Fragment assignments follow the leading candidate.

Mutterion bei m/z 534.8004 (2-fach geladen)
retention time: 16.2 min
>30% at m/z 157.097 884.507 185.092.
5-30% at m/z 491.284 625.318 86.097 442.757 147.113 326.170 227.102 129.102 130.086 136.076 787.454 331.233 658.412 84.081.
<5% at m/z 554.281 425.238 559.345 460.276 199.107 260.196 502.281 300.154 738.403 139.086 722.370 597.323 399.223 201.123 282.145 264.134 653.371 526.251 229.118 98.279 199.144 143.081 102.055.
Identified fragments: 147.113 -> y1+ +K | 260.196 -> y2+ +I | 331.233 -> y3+ +A | 460.276 -> y4+ +E | 559.345 -> y5+ +V | 658.412 -> y6+ +V | 787.454 -> y7+ +E | 884.507 -> y8+ +P | 442.757 -> y8++ | 491.284 -> y9++ +P | 185.092 -> b2+ +SP | 282.145 -> b3+ +P | 129.102 -> y1-H2O+ | 130.086 -> y1-NH3+ | 264.134 -> b3-H2O+ | 157.097 -> a2+ | 199.107 -> int(PE-CO) | 199.144 -> int(VV) | 201.123 -> int(EV-CO) | 227.102 -> int(PE) | 229.118 -> int(EV) | 300.154 -> int(VEA) | 326.170 -> int(PEV) | 399.223 -> int(VVEA) | 425.238 -> int(PEVV) | 554.281 -> int(PEVVE) | 625.318 -> int(PEVVEA) | 84.081 -> immonium K-NH3 | 86.097 -> immonium L/I | 102.055 -> immonium E
Candidates, best first:
1. SPPEVVEAIK [near certain, 99%]
Matched intensity: 93%
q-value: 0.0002
Protein's organism: Coprothermobacter proteolyticus
Precursor neutral mass: 1067.586 Da

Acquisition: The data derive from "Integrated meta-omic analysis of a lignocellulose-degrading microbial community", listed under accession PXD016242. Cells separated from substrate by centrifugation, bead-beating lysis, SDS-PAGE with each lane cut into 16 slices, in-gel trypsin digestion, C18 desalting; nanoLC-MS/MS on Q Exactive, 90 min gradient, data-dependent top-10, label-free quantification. Sample conditions: organism: SEM1b microbial consortium (Ruminiclostridium thermocellum, Coprothermobacter proteolyticus, Methanothermobacter thermautotrophicus and others); material: cells from culture; medium: spruce cellulose medium; time: 18 h. Enzyme used for proteolysis: trypsin. Fragment spectra were generated by HCD and measured on Q Exactive.